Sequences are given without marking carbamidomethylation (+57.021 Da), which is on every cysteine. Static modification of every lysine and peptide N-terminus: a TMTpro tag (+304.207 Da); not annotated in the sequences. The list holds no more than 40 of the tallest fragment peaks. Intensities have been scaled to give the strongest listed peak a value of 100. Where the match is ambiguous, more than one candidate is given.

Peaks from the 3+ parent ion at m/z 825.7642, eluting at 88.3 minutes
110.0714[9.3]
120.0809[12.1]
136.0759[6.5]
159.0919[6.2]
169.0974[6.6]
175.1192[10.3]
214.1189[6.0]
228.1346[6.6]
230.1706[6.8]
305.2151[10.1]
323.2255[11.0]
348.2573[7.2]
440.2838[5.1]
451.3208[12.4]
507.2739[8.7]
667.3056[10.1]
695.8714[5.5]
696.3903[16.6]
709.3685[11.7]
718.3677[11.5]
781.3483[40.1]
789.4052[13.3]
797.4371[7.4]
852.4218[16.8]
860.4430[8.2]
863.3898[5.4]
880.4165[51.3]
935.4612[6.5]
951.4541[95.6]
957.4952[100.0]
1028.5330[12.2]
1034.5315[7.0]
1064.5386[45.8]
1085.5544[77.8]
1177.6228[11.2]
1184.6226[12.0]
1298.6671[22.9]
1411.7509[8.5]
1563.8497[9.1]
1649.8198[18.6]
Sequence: SN[Deamidated]CNVAIINVGAPAAGMNAAVR
Probability: 0.98
Other candidates: nothing close
Chemical formula: C97[13C]7H176N30[15N]2O33S2
Monoisotopic mass: 2474.2695 Da
Share of listed intensity explained: 79%
Bonds covered: 15 of 21
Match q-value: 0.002
Protein: ATP-dependent 6-phosphofructokinase, platelet type (Pfkp, P47860)
Location: 409-430
Taxon: Rattus norvegicus
Measured neutral mass: 2474.271 Da
Fragment annotation: {"169.0974": "internal-AP", "175.1192": "y1", "214.1189": "internal-NV", "228.1346": "internal-IN", "305.2151": "tag ion", "507.2739": "b2", "667.3056": "b3", "718.3677": "y7", "781.3483": "b4", "789.4052": "y8", "852.4218": "a5", "860.4430": "y9", "863.3898": "b5-NH3", "880.4165": "b5", "951.4541": "b6", "957.4952": "y10", "1028.5330": "y11", "1064.5386": "b7", "1085.5544": "y12", "1177.6228": "b8", "1184.6226": "y13", "1298.6671": "y14", "1411.7509": "y15"}

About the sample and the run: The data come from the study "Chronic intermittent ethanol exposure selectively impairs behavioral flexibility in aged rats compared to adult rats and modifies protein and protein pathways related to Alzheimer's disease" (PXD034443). The origin of the sample is Rattus norvegicus. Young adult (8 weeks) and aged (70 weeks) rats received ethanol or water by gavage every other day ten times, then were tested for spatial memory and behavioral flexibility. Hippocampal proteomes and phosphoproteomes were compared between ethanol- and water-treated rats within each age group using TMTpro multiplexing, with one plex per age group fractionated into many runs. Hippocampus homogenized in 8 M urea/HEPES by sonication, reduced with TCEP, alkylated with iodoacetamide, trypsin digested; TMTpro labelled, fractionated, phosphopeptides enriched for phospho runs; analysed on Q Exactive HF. Conditions of this sample: material: hippocampus; time: young adult (8 weeks old at start); tmt mix: ethanol gavage and water gavage rats; fraction: 2. The proteins were cleaved with trypsin. Mass spectrometer used: Q Exactive HF.